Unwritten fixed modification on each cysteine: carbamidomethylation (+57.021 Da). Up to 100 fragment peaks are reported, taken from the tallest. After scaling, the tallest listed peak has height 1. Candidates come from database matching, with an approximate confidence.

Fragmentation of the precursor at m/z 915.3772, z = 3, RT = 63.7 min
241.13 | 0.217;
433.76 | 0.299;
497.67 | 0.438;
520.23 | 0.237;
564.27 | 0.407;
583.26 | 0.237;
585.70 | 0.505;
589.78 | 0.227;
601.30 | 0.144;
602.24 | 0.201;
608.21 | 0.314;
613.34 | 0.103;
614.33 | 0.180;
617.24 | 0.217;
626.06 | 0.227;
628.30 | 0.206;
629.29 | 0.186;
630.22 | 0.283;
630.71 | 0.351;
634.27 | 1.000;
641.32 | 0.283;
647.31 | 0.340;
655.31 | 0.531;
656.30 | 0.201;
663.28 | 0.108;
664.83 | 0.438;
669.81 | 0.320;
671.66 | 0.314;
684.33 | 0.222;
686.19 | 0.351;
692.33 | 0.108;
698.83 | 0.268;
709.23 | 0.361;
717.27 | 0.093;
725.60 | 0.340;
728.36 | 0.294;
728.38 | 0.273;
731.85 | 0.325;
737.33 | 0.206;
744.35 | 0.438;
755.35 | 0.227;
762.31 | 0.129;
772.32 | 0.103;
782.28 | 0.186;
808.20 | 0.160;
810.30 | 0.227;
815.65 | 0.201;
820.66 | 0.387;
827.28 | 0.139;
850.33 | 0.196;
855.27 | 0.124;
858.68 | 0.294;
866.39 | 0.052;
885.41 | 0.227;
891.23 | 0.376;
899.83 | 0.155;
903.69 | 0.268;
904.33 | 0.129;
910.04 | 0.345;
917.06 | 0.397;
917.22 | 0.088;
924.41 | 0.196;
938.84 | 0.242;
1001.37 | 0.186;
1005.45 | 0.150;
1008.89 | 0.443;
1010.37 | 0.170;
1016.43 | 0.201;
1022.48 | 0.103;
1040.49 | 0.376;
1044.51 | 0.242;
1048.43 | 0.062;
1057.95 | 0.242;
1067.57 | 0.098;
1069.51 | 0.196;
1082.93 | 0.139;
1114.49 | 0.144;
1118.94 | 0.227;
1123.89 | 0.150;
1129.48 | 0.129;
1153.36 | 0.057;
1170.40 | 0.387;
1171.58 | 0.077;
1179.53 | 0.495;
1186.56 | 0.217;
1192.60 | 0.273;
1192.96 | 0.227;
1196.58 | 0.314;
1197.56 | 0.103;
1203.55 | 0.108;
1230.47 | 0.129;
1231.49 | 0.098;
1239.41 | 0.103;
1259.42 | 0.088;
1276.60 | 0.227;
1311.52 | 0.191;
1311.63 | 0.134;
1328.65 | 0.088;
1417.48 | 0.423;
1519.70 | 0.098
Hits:
1. WVLVDDPSQSSLCSCCDTNCQGR	probable
PTMs: only the fixed ones
Calculated monoisotopic mass: 2743.1095 Da
Mass error: +0.1 ppm
Bond coverage: 10 of 22
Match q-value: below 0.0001
Precursor neutral mass: 2743.110 Da
Fragment annotation:
520.23 y4
634.27 y5 +N
850.33 y7 +DT
1010.37 y8 +C
1170.40 y9 +C
585.70 y9 2+
1417.48 y11 +CS
709.23 y11 2+
1008.89 y17 2+
1123.89 y19 2+ +DD
613.34 b5
728.36 b6 +D
1040.49 b9 +PSQ
617.24 y5-NH3
1153.36 y9-NH3
1239.41 y10-H2O
1022.48 b9-H2O
1197.56 b11-NH3

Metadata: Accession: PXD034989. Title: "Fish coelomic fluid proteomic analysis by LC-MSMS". Proteins were digested with trypsin. Instrument = timsTOF Pro.